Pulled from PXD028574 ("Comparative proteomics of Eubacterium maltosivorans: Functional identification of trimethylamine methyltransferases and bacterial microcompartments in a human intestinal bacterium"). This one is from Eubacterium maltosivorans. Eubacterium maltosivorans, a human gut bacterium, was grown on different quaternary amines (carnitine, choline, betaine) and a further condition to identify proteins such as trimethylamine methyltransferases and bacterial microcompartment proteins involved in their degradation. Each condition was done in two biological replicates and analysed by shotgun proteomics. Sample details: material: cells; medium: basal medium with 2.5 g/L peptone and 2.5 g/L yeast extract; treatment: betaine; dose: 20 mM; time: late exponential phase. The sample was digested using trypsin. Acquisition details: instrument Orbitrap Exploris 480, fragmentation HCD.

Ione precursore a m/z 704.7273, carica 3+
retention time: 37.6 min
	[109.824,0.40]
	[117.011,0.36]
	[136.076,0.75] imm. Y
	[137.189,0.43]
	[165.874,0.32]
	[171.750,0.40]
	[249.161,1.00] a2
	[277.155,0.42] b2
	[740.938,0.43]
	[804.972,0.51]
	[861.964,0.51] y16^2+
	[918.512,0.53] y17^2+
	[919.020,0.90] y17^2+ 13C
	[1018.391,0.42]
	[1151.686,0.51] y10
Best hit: YILDQGASLILMSHLGRPK
Reliability: about even